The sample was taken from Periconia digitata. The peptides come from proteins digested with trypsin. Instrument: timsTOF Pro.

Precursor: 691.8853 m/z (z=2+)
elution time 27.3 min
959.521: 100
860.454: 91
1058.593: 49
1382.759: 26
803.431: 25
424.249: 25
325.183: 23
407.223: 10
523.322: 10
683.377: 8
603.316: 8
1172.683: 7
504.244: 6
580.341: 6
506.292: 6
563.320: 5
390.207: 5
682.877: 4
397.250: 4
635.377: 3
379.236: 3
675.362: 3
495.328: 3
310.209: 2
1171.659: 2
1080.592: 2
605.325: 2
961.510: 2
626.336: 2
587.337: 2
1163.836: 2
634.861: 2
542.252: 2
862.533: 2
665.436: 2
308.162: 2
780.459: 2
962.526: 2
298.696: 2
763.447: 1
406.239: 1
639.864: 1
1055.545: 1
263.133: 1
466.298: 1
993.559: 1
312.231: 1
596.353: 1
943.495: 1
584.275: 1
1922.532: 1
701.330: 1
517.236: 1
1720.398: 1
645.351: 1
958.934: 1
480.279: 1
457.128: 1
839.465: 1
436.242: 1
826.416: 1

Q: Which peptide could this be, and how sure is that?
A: NPLVVGISVNSQR, 0.99

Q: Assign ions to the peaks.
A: 308.16 -> b3-NH3, 310.21 -> internal PLV, 325.18 -> b3, 390.21 -> y3, 406.24 -> b4-H2O, 407.22 -> b4-NH3, 424.25 -> b4, 466.30 -> internal PLVVG, 495.33 -> a5, 504.24 -> y4, 506.29 -> b5-NH3, 523.32 -> b5, 563.32 -> b6-NH3, 580.34 -> b6, 603.32 -> y5, 634.86 -> y12²⁺, 682.88 -> parent-H2O²⁺, 683.38 -> parent-NH3²⁺, 763.45 -> b8-NH3, 780.46 -> b8, 803.43 -> y7, 860.45 -> y8, 959.52 -> y9, 993.56 -> b10, 1058.59 -> y10, 1080.59 -> b11, 1171.66 -> y11, 1382.76 -> parent

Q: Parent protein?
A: Uncharacterized protein (PDIGIT_LOCUS7240, A0A9W4UDH1), residues 235 to 247.

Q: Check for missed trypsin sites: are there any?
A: No missed cleavages.

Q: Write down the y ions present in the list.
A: y3, y4, y5, y7, y8, y9, y10, y11 and y12.

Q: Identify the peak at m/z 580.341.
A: It is b6 at m/z 580.341: the first 6 residues (NPLVVG), charge 1+.